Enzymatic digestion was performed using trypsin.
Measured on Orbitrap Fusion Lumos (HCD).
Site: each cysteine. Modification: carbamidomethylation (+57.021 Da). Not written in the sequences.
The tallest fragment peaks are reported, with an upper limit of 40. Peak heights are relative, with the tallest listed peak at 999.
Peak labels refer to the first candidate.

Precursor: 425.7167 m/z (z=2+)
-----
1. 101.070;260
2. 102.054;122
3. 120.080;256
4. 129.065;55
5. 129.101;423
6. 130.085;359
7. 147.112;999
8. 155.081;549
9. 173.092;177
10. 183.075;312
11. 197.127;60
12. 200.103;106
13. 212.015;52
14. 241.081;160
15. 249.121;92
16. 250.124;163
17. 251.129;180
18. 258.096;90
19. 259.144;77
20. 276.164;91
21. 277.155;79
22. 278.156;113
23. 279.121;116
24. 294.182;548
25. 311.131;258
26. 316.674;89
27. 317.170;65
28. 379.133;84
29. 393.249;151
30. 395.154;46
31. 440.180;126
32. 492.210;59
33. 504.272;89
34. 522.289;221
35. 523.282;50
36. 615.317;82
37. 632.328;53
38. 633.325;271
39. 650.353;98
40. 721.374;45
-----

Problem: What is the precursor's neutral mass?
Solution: (m/z − 1.00728) × 2 = 849.419 Da.

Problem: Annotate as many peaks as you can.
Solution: y1 147.112 | y2 294.182 | y1-H2O 129.101 | y1-NH3 130.085 | b2-H2O 183.075 | y5-NH3 633.325 | imm(Q) 101.070 | b3-H2O 311.131 | imm(F) 120.080 | y4 522.289 | a2 173.092 | y3 393.249 | b4-H2O 440.180 | a1 102.054 | internal AQ 200.103 | y5 650.353 | y4-H2O 504.272 | y5-H2O++ 316.674 | y2-NH3 277.155 | y5-NH3++ 317.170 | y5-H2O 632.328 | y6 721.374

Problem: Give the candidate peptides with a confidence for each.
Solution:
  EAQEVFK [secure]

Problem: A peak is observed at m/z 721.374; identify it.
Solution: Peak m/z 721.374 -> y6: the last 6 residues (AQEVFK), charge 1+.

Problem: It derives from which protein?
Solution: Apolipoprotein B-100 (APOB, P04114), residues 4279 to 4285.